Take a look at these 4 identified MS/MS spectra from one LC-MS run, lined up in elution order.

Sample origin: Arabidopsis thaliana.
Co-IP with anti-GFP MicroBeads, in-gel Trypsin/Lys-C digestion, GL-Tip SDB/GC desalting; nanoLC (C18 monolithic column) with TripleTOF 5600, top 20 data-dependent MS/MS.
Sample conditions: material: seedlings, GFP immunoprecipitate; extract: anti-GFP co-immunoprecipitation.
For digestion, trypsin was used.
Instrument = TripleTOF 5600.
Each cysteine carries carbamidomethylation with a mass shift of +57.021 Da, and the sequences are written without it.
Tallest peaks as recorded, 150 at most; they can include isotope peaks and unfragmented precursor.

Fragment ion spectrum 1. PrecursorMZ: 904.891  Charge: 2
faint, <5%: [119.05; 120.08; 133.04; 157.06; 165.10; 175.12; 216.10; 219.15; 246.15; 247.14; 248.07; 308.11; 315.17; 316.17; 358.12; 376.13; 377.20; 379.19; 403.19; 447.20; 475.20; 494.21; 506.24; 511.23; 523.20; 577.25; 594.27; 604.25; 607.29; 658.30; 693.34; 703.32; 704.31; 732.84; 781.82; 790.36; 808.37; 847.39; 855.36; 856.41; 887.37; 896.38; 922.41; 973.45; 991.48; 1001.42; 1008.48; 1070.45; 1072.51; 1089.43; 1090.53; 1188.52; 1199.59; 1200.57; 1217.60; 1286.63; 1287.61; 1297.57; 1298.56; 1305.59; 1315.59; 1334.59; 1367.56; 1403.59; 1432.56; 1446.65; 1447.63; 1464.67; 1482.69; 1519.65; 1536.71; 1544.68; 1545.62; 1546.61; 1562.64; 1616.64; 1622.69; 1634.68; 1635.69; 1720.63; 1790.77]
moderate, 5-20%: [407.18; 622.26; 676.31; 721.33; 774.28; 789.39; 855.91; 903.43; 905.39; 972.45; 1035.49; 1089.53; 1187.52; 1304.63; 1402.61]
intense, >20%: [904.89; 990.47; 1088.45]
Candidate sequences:
1. VFCSQVSNLS[+79.9663]TEMAR - 98%
Fragment annotation:
- 904.89: precursor++
- 990.47: y9-H3PO4
- 1088.45: y9
- 905.39: precursor++ 13C
- 1089.53: y10-H3PO4
- 855.91: precursor-H3PO4++
- 721.33: b6
- 1187.52: y10
- 1304.63: y12-H3PO4
- 774.28: y6
- 1402.61: y12
- 789.39: y7-H3PO4
- 407.18: b3
- 622.26: b5
- 676.31: y6-H3PO4
- 1035.49: b9
- 1001.42: y8
- 376.13: internal CSQ
- 1464.67: y13-H3PO4
- 607.29: y5
- 377.20: y3
- 887.37: y7
- 219.15: a2
- 506.24: y4
- 781.82: y13++
- 1217.60: y11-H3PO4
- 475.20: internal CSQV
- 1298.56: y11-NH3
- 247.14: b2
- 991.48: y9-H3PO4 13C
- 1562.64: y13
- 604.25: b5-H2O
- 658.30: y11++
- 704.31: b6-NH3
- 856.41: precursor-H3PO4++ 13C
- 808.37: b7
- 246.15: y2
- 594.27: y10++
- 358.12: internal CSQ-H2O
- 133.04: immonium C(cam)
- 120.08: immonium F
- 922.41: b8
- 693.34: a6
- 790.36: b7-H2O
- 175.12: y1
- 1315.59: y11
- 494.21: b4
- 1545.62: b13-H2O
- 1188.52: y10 13C
- 855.36: y14++
- 703.32: b6-H2O
- 379.19: a3
- 732.84: y13-H3PO4++
- 523.20: internal FCSQ
- 308.11: internal FC
- 248.07: internal CS
- 1070.45: y9-H2O
- 1297.57: y11-H2O
- 315.17: internal SQV
- 1634.68: b14
- 1536.71: b14-H3PO4
- 896.38: precursor-NH3++
- 216.10: internal SQ
- 1334.59: b12-H3PO4
- 1432.56: b12
- 1546.61: b13-H2O 13C
- 1616.64: b14-H2O
- 1635.69: b14 13C

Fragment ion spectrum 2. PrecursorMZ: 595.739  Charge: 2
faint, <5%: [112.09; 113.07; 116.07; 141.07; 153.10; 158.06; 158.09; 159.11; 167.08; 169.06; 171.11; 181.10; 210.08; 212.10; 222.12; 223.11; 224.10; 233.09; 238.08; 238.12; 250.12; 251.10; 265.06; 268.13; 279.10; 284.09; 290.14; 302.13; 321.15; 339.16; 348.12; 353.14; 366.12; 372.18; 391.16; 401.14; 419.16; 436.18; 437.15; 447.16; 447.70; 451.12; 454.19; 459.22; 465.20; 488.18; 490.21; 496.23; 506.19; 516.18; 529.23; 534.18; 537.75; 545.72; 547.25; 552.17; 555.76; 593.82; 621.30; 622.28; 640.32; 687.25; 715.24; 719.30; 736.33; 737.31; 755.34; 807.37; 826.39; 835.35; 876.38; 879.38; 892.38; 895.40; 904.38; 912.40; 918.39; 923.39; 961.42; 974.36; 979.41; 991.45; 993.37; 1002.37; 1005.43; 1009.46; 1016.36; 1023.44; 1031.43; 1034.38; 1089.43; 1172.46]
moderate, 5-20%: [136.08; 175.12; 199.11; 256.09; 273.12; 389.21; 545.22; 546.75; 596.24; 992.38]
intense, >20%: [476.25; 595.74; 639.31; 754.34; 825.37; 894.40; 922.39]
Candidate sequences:
1. TPS[+79.9663]ADYSVDR - 99%
Fragment annotation:
- 595.74: precursor++
- 639.31: y5
- 894.40: y8-H3PO4
- 825.37: y7
- 754.34: y6
- 476.25: y4
- 545.22: y9++
- 546.75: precursor-H3PO4++
- 175.12: y1
- 992.38: y8
- 199.11: b2
- 596.24: precursor++ 13C
- 136.08: immonium Y
- 389.21: y3
- 273.12: y2-NH3
- 552.17: b5
- 991.45: y9-H3PO4
- 447.70: y8-H3PO4++
- 171.11: a2
- 268.13: b3-H3PO4
- 496.23: y9-H3PO4++
- 251.10: internal YS
- 290.14: y2
- 621.30: y5-H2O
- 339.16: b4-H3PO4
- 895.40: y8-H3PO4 13C
- 451.12: internal PS[+79.9663]AD
- 488.18: y8-NH3++
- 1016.36: b9
- 459.22: y4-NH3
- 640.32: y5 13C
- 181.10: b2-H2O
- 372.18: y3-NH3
- 233.09: internal YS-H2O
- 437.15: b4
- 736.33: y6-H2O
- 158.09: y1-NH3
- 265.06: internal PS[+79.9663]
- 807.37: y7-H2O
- 454.19: b5-H3PO4
- 737.31: y6-NH3
- 302.13: internal SVD
- 755.34: y6 13C
- 223.11: internal YS-CO
- 715.24: b6
- 112.09: immonium R-NH3
- 545.72: y9++ 13C
- 465.20: internal DYSV
- 547.25: precursor-H3PO4++ 13C
- 974.36: y8-H2O
- 918.39: b9-H3PO4
- 622.28: y5-NH3
- 993.37: y8 13C
- 1089.43: y9

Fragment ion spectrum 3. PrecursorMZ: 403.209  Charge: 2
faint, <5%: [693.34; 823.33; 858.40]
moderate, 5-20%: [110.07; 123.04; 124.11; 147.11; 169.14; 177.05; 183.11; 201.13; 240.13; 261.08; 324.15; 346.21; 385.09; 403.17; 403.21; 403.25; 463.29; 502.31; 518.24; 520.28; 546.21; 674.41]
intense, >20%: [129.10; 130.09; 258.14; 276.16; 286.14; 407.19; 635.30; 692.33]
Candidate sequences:
1. LGDIMEK - 98%
Fragment annotation:
- 692.33: y6
- 286.14: b3
- 258.14: a3
- 407.19: y3
- 276.16: y2
- 129.10: y1-H2O
- 635.30: y5
- 520.28: y4
- 403.21: precursor++
- 147.11: y1

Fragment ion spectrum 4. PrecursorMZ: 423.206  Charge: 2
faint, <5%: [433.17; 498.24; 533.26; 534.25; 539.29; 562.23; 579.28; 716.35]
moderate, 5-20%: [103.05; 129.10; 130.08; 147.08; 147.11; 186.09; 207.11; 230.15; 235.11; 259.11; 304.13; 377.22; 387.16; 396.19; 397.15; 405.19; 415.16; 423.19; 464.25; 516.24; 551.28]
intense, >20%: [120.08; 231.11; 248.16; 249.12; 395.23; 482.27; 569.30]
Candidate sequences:
1. EFSSFTK - 98%
Fragment annotation:
- 120.08: immonium F
- 569.30: y5
- 248.16: y2
- 482.27: y4
- 395.23: y3
- 249.12: a2
- 147.11: y1
- 129.10: y1-H2O
- 259.11: b2-H2O
- 207.11: internal FS-CO
- 130.08: y1-NH3
- 230.15: y2-H2O
- 551.28: y5-H2O
- 423.19: internal SSFT
- 377.22: y3-H2O
- 235.11: internal FS
- 464.25: y4-H2O
- 433.17: b4-H2O
- 716.35: y6